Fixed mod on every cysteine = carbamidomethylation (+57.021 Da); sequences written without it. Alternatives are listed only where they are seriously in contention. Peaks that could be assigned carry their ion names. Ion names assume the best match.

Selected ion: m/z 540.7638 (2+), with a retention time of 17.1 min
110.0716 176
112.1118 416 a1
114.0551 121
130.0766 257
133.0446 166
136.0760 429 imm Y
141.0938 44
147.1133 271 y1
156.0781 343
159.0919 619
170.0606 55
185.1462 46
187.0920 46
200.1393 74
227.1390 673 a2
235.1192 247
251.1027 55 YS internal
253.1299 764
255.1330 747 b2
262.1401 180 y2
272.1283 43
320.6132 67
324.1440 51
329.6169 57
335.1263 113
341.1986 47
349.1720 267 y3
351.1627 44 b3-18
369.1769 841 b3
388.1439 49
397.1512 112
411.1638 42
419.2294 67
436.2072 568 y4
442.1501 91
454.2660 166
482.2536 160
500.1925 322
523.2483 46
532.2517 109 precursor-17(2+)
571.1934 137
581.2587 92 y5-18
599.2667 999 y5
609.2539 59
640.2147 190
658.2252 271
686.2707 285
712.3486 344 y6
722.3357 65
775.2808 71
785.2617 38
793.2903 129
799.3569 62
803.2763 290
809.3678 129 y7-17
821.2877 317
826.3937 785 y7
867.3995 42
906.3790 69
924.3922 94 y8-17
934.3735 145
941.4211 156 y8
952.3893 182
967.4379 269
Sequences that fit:
1. (+26)-LDNIYSSDK (probable)
Precursor error: -0.4 ppm
Cleavages seen: 8 of 8
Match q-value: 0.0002
Protein match: Apolipoprotein B-100 (APOB, P04114)
Observed mass: 1079.513 Da

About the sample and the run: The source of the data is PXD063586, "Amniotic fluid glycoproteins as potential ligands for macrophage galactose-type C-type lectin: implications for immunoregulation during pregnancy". Sample organism: Homo sapiens. Recorded for this sample: material: amniotic fluid. Digested with trypsin. Tandem mass spectra were obtained on Orbitrap Exploris 480.